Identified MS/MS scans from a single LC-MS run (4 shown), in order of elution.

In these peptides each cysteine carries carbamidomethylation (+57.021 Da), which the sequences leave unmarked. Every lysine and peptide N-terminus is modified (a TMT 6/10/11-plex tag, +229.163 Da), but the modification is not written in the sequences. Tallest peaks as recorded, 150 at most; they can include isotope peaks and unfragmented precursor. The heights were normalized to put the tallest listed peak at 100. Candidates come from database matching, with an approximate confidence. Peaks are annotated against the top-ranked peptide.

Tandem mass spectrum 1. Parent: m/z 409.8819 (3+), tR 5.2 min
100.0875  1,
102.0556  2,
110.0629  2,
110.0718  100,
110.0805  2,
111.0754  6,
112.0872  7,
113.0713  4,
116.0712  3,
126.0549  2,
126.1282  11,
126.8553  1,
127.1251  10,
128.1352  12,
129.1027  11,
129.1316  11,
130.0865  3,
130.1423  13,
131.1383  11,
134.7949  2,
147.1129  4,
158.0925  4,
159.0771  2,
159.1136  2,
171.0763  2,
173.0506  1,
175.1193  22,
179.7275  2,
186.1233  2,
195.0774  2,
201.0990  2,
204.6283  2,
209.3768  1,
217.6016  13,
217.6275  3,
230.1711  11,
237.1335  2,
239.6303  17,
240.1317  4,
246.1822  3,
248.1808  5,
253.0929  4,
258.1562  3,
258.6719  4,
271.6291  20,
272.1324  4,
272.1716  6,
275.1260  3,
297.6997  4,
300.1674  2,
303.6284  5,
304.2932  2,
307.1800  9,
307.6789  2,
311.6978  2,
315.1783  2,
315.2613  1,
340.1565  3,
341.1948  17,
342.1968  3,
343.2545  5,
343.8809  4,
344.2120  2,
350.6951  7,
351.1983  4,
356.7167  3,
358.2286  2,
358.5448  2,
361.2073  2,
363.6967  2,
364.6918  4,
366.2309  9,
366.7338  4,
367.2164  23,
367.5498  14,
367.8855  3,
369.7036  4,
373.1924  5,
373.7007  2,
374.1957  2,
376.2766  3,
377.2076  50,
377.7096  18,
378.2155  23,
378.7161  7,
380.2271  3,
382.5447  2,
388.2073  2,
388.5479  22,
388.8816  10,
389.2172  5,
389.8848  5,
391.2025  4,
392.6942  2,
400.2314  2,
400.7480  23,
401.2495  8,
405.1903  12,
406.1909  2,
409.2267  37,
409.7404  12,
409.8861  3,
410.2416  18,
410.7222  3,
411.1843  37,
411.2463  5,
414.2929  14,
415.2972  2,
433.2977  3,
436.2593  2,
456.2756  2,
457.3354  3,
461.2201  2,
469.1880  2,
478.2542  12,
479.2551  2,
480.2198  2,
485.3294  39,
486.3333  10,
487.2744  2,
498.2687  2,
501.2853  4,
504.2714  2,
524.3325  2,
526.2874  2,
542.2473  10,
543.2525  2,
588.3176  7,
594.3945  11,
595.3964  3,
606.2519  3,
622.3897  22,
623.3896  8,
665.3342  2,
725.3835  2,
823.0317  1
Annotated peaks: 175.1193 y1, 469.1880 y3, 606.2519 y4, 303.6284 y4(2+), 343.2545 b1, 414.2929 b2, 485.3294 b3, 622.3897 b4, 311.6978 b4(2+), 380.2271 b5(2+), 158.0925 y1-NH3, 258.1562 y2-CH4SO, 405.1903 y3-CH4SO, 542.2473 y4-CH4SO, 271.6291 y4-CH4SO(2+), 315.2613 a1, 457.3354 a3, 594.3945 a4, 388.5479 prec-CH4SO(3+), 110.0718 H immonium, 112.0872 R-NH3 immonium, 230.1711 tag ion, 126.1282 reporter, 127.1251 reporter, 128.1352 reporter, 129.1316 reporter, 130.1423 reporter, 131.1383 reporter, 111.0754 H immonium+i, 272.1324 y4-CH4SO(2+)+i, 388.8816 prec-CH4SO(3+)+i, 389.2172 prec-CH4SO(3+)+2i, 406.1909 y3-CH4SO+i, 415.2972 b2+i, 486.3333 b3+i, 543.2525 y4-CH4SO+i, 595.3964 a4+i, 623.3896 b4+i
Assignment: IAAHHM[Oxidation]M[Oxidation]R
Estimated confidence: 99%
Lower-ranked matches: none

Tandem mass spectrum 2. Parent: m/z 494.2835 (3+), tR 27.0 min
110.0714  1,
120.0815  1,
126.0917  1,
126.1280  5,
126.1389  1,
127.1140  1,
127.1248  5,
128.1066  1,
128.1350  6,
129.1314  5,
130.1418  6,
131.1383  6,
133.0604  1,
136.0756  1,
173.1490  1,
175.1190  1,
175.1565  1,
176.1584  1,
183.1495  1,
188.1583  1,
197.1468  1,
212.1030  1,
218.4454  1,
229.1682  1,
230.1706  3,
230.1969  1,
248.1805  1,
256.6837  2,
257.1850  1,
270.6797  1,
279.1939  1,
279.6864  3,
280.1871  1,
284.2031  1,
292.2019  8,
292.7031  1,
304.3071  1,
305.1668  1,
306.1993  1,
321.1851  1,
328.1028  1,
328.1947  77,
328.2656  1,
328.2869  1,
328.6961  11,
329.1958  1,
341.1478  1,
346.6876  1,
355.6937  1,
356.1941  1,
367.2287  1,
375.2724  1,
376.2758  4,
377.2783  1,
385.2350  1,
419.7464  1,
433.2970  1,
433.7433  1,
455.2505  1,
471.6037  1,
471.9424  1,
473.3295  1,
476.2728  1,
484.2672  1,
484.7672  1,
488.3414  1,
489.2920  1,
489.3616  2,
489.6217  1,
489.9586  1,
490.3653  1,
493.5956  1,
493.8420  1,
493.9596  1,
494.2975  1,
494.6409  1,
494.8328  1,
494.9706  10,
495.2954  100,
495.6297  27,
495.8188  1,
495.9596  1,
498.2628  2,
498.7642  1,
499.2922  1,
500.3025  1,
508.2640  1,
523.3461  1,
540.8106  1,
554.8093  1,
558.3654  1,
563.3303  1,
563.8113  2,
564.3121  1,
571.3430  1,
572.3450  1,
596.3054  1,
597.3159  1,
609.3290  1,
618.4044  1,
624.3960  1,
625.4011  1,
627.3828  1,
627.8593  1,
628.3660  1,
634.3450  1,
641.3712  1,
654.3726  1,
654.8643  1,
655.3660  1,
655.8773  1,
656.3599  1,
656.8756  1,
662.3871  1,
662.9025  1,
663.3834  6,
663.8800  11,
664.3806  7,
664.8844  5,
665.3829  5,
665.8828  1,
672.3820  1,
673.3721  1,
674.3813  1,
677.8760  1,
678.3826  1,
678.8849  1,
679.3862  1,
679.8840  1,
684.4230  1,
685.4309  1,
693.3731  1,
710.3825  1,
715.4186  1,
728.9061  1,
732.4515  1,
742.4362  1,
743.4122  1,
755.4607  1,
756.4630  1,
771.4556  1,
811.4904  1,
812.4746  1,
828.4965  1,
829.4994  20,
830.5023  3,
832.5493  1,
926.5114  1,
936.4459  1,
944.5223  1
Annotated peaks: 376.2758 y1, 523.3461 y2, 624.3960 y3, 771.4556 y4, 367.2287 b1, 609.3290 b3, 305.1668 b3(2+), 710.3825 b4, 355.6937 b4(2+), 346.6876 b4-H2O(2+), 110.0714 H immonium, 120.0815 F immonium, 230.1706 tag ion, 126.1280 reporter, 127.1248 reporter, 128.1350 reporter, 129.1314 reporter, 130.1418 reporter, 131.1383 reporter, 356.1941 b4(2+)+i, 377.2783 y1+i, 625.4011 y3+i
Assignment: HQNTFTFK
Estimated confidence: 90%
Lower-ranked matches: none

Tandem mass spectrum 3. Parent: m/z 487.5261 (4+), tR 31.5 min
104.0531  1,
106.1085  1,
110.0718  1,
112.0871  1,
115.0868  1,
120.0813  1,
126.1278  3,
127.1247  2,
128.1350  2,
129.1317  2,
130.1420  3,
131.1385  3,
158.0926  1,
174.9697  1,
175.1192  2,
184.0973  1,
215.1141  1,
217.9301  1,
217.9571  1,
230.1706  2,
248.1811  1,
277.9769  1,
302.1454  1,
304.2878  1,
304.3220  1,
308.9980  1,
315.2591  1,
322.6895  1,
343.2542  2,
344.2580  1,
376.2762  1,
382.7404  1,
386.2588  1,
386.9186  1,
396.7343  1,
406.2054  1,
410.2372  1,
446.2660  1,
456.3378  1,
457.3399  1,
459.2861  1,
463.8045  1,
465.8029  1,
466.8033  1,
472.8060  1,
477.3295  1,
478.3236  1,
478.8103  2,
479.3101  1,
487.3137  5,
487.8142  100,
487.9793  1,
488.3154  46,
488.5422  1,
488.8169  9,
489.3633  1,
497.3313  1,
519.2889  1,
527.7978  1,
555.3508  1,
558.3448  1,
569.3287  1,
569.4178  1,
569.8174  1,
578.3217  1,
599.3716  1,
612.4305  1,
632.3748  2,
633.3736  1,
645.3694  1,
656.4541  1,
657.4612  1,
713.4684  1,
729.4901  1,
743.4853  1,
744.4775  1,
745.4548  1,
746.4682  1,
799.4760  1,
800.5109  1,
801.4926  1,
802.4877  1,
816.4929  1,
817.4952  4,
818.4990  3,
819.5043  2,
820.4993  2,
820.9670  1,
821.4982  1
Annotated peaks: 376.2762 y1, 558.3448 b3, 396.7343 b5(2+), 446.2660 b6(2+), 527.7978 b7(2+), 578.3217 b8(2+), 519.2889 b7-NH3(2+), 104.0531 M immonium, 110.0718 H immonium, 230.1706 tag ion, 126.1278 reporter, 127.1247 reporter, 128.1350 reporter, 129.1317 reporter, 130.1420 reporter, 131.1385 reporter
Assignment: TQVPHVYTMSPTK
Estimated confidence: 90%
Lower-ranked matches: none

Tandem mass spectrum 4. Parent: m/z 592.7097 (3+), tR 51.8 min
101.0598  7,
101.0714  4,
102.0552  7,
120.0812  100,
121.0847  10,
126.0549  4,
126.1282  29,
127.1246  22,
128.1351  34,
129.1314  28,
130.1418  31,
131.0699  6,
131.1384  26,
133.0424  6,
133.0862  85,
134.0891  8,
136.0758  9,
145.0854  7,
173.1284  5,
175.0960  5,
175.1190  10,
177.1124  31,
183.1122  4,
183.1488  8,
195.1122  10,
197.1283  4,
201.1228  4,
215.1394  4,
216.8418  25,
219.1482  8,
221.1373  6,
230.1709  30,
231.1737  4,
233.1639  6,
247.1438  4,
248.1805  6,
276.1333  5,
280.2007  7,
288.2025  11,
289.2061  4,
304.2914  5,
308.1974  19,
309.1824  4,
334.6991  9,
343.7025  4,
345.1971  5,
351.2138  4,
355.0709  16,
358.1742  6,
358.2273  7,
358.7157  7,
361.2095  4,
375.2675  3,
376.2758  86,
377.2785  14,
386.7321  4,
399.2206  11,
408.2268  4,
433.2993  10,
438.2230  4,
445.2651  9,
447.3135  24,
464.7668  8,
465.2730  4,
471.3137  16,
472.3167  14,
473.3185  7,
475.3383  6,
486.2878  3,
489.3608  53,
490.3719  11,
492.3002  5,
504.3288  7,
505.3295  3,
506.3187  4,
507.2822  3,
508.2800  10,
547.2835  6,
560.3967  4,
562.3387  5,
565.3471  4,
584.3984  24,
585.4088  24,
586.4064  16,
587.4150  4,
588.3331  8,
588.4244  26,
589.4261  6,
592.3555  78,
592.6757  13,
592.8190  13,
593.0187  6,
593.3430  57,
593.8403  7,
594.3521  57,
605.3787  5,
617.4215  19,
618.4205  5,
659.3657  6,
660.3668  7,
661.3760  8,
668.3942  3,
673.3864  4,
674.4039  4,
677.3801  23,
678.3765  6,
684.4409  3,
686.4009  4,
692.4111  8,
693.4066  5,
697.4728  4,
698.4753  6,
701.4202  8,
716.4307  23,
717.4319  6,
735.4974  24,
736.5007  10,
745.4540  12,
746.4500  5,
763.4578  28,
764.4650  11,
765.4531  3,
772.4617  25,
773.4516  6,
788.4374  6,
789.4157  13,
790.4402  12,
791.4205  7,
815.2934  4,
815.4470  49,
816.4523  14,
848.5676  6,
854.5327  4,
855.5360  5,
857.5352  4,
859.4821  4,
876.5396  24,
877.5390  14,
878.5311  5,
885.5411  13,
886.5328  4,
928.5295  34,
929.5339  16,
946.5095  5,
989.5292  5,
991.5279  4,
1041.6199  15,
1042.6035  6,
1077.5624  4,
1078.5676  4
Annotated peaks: 376.2758 y1, 489.3608 y2, 588.4244 y3, 735.4974 y4, 848.5676 y5, 358.2273 b1, 486.2878 b2, 686.4009 b4, 815.4470 b5, 928.5295 b6, 1041.6199 b7, 701.4202 y10-NH3(2+), 668.3942 b4-H2O, 101.0714 Q immonium, 102.0552 E immonium, 120.0812 F immonium, 230.1709 tag ion, 126.1282 reporter, 127.1246 reporter, 128.1351 reporter, 129.1314 reporter, 130.1418 reporter, 131.1384 reporter, 121.0847 F immonium+i, 231.1737 tag ion+i, 377.2785 y1+i, 589.4261 y3+i, 736.5007 y4+i, 816.4523 b5+i, 929.5339 b6+i
Assignment: QQVTEIIFVLK
Estimated confidence: 99%
Lower-ranked matches: none

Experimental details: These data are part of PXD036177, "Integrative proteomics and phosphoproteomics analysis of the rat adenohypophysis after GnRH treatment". The biological source of the sample is Rattus norvegicus. Conditions of this sample: material: adenohypophysis; multiplexed conditions: negative control and GnRH (gonadorelin) treated. Enzymatic digestion was performed using trypsin. Spectra were recorded on Q Exactive HF using HCD fragmentation.